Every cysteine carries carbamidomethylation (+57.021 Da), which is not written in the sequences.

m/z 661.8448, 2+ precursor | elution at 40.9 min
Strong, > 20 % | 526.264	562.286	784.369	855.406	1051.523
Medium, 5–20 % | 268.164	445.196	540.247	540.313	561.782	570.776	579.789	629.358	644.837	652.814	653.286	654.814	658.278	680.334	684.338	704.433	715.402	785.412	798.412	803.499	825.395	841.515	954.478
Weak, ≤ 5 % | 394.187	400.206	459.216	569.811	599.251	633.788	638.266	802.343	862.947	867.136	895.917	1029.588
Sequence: LSAPVAPFFMDK
Conf.: 99%
Modified residues: none | Molecular formula: C63H95N13O16S | Mass error: +0.8 ppm | Intensity explained: 61% | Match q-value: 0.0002 | From protein: Isoleucine--tRNA ligase (ileS, A0ABY0LDL5) | Location: 845-856 | Precursor neutral mass: 1321.675 Da | Order not fixed by the main ion series: L1-S2, P7-F8, F9-K12
Ion assignments: 526.264 [y9++], 784.369 [y6], 855.406 [y7], 1051.523 [y9], 954.478 [y8], 540.247 [y4], 561.782 [y10++], 268.164 [APV internal], 638.266 [PFFMD internal]

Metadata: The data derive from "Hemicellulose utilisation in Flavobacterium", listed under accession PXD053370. Taxonomy: Flavobacterium sp. F52. Sample details: strain: DSM2064 (UW101); material: whole cells; medium: minimal A medium with xyloglucan. enzyme=trypsin. For these measurements the instrument was Orbitrap Fusion.